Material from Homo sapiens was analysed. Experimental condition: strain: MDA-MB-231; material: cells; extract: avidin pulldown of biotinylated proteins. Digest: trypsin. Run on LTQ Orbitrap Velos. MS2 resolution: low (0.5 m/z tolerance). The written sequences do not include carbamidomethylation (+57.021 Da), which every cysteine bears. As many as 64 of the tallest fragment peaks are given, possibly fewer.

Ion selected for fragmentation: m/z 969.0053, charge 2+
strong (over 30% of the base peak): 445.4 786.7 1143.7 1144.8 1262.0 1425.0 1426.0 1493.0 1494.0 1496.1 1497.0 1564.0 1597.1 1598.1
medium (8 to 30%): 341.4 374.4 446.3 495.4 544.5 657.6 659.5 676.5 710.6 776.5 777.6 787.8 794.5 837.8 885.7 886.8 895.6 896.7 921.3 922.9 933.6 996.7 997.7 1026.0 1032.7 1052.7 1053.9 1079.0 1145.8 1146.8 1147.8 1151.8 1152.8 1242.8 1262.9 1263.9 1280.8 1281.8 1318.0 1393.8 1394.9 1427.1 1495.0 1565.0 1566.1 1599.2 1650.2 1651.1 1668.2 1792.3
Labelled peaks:
| m/z | ion |
|---|---|
| 374.4 | y3 |
| 445.4 | y4 |
| 544.5 | y5 |
| 657.6 | y6 |
| 786.7 | y7 |
| 885.7 | y8 |
| 1032.7 | y9 |
| 1146.8 | y10 |
| 1262.0 | y11 |
| 1425.0 | y12 |
| 1496.1 | y13 |
| 1597.1 | y14 |
| 1668.2 | y15 |
| 341.4 | b3 |
| 676.5 | b6 |
| 1052.7 | b9 |
| 1151.8 | b10 |
| 1280.8 | b11 |
| 1393.8 | b12 |
| 1493.0 | b13 |
| 1564.0 | b14 |
| 495.4 | b5-H2O |
| 659.5 | b6-NH3 |
| 446.3 | y4 isotope |
| 787.8 | y7 isotope |
| 886.8 | y8 isotope |
| 1152.8 | b10 isotope |
| 1262.9 | y11 isotope |
| 1281.8 | b11 isotope |
| 1394.9 | b12 isotope |
| 1426.0 | y12 isotope |
| 1497.0 | y13 isotope |
| 1565.0 | b14 isotope |
Best candidate: (+42.01)-NLATAYDNFVELVANLK
Confidence: probable, 85%
Could also be: nothing close
Cleavages seen: 13 of 16
Organism: Homo sapiens